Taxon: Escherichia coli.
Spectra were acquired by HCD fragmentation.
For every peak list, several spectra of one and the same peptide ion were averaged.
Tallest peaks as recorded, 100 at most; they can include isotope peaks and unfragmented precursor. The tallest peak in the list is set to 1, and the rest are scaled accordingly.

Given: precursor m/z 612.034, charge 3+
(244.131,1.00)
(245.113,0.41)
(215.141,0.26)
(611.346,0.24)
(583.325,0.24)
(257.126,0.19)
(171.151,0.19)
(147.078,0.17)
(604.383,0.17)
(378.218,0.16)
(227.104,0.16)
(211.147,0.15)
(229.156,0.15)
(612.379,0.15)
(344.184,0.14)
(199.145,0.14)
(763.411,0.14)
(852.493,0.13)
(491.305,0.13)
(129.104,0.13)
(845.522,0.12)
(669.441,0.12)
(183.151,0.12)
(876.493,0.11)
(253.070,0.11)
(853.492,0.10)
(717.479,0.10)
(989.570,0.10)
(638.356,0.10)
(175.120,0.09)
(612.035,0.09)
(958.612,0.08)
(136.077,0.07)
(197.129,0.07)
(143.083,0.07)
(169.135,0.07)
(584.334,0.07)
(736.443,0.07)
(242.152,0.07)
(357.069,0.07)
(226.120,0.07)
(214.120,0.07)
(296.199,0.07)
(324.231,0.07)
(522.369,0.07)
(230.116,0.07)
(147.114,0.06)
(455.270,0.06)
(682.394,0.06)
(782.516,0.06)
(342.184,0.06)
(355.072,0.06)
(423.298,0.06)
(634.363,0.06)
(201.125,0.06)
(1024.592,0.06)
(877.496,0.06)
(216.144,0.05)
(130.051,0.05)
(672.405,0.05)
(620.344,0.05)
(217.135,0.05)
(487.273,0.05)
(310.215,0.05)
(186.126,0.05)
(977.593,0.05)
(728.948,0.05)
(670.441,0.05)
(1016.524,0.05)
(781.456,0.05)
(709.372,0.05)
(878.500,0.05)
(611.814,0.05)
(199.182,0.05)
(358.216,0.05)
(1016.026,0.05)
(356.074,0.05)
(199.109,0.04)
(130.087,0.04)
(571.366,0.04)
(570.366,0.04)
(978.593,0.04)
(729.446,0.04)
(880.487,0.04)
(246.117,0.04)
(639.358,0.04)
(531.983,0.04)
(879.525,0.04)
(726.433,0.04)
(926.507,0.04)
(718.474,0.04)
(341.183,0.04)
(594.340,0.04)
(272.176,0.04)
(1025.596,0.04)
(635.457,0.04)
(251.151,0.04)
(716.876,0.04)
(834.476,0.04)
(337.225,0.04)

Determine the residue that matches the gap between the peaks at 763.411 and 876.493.
Difference 113.082, in line with leucine or isoleucine (L/I) (residue mass 113.084).

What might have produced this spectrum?
(+27.99)-VIHILIQLIEKEMVK - 99%

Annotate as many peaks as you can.
y1 at 147.11 | y5 at 634.36 | y6 at 763.41 | y7 at 876.49 | y8 at 989.57 | y11(2+) at 672.41 | y12(2+) at 728.95 | y13(3+) at 531.98 | b3 at 378.22 | b4 at 491.31 | b5 at 604.38 | b6 at 717.48 | b7 at 845.52 | b8 at 958.61 | y1-H2O at 129.10 | y1-NH3 at 130.09 | y2-NH3 at 229.16 | prec(3+) at 612.04 | prec(3+) 13C at 612.38 | b6 13C at 718.47 | y12(2+) 13C at 729.45 | y7 13C at 877.50 | y7 13C2 at 878.50